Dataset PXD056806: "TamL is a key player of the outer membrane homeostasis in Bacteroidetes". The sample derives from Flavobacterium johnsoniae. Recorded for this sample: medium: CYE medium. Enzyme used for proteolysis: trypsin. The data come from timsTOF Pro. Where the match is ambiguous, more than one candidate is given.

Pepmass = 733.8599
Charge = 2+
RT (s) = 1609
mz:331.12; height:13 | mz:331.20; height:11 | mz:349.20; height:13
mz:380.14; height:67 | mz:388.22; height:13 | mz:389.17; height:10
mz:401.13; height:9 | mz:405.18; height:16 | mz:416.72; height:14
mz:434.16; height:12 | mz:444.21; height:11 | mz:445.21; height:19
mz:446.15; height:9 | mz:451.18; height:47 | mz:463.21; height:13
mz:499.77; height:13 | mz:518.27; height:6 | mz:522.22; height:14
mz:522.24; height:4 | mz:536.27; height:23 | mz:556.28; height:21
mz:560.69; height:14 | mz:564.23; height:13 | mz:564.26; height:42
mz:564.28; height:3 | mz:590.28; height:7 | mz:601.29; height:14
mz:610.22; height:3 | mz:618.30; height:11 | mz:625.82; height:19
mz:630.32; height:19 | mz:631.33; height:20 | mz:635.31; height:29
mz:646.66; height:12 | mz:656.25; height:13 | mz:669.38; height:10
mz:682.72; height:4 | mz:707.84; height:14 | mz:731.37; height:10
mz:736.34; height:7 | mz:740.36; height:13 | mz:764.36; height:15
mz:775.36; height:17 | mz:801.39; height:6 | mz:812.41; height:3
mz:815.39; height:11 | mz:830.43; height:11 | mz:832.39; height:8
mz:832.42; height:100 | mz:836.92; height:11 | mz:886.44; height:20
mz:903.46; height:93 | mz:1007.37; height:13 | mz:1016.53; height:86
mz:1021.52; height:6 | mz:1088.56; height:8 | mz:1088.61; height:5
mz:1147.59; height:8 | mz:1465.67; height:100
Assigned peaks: 380.14 b3; 388.22 y4; 416.72 y9++; 451.18 b4; 499.77 y11-H2O++; 536.27 a5; 556.28 y6-NH3; 564.26 b5; 625.82 y13++; 630.32 y7; 635.31 b6; 731.37 y8; 736.34 b7; 815.39 y9-NH3; 832.42 y9; 886.44 y10-NH3; 903.46 y10; 1016.53 y11
Putative peptide: TDYAIATTGNAGPSK
Match probability: 99%
Modifications: none
Chemical formula: C62H99N17O24
Theoretical neutral mass: 1465.7049 Da
Mass error: +0.2 ppm
Explained intensity: 55%
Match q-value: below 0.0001
Order taken from the database: T1-D2, G9-A11, G12-K15